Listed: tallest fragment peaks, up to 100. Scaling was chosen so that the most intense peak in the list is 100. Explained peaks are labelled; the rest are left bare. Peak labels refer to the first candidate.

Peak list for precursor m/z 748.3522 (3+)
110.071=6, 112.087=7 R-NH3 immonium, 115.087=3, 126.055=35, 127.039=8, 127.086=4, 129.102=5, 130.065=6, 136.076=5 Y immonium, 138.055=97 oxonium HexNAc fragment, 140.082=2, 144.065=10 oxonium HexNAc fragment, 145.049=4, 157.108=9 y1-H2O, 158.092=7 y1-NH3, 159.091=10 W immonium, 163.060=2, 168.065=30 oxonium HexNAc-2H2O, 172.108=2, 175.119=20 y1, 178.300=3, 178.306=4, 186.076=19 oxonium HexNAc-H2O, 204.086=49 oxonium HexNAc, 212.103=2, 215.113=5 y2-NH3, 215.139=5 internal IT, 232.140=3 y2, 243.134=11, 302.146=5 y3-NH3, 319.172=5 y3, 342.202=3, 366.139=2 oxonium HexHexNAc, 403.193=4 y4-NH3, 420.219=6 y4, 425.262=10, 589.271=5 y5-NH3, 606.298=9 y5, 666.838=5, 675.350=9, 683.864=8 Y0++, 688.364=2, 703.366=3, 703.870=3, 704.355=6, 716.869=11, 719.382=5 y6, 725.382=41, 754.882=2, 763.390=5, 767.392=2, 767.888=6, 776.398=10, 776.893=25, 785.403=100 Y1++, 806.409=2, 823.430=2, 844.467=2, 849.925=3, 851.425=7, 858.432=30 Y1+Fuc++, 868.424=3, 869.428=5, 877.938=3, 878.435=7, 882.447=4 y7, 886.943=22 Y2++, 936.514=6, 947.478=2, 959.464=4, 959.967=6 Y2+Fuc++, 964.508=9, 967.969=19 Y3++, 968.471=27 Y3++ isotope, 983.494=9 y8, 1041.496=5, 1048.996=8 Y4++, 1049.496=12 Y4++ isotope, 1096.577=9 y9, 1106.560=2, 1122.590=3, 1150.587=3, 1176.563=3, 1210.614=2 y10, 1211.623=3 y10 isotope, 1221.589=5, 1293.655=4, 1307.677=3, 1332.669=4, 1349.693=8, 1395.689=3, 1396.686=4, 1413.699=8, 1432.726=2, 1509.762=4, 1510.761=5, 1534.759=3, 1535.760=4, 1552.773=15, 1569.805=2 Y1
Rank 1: RN[+876.3223]ITYIWTSGR (high, 90%)
Share of listed intensity explained: 60%
Bond coverage: 10 of 10
Measured neutral mass: 2242.035 Da
Order not fixed by the main ion series: none

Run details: The specimen is from Scylla paramamosain. Peptides were generated by digestion with trypsin. The instrument was Orbitrap Fusion Lumos, and the fragmentation method was HCD.